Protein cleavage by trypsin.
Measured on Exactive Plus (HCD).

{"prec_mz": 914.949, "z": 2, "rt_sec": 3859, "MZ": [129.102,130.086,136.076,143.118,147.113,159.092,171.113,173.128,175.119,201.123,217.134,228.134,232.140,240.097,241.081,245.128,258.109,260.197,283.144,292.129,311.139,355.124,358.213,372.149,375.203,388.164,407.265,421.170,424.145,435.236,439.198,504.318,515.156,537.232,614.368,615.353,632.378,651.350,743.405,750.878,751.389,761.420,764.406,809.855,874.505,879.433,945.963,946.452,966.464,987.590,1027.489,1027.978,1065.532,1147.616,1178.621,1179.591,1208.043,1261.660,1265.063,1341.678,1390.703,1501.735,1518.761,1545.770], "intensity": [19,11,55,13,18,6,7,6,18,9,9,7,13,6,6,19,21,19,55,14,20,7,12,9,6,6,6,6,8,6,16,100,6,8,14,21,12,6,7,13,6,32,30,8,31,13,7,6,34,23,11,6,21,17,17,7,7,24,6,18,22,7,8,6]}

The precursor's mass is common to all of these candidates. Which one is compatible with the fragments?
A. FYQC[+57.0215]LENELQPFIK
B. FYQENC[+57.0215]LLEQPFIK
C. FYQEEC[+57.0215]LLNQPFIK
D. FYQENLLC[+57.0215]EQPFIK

Choice B, FYQENC[+57.0215]LLEQPFIK.

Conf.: 0.99
Fragment annotation: y4 = 504.318; a2 = 283.144; immonium Y = 136.076; y6 = 761.420; y7 = 874.505; y10 = 1261.660; y8 = 987.590; y11 = 1390.703; y5-NH3 = 615.353; int QE = 258.109; b2 = 311.139; y1-H2O = 129.102; int PF = 245.128; y2 = 260.197; y1 = 147.113; y9 = 1147.616; b3 = 439.198; int YQ = 292.129; y12-H2O++ = 750.878; y5 = 632.378; int PFI = 358.213; y1-NH3 = 130.086; int QEN = 372.149; int PF-CO = 217.134; y12 = 1518.761; y12-NH3 = 1501.735; y6-H2O = 743.405; int QE-H2O = 240.097; int YQE = 421.170; int NC[+57.0215]L = 388.164; y3 = 407.265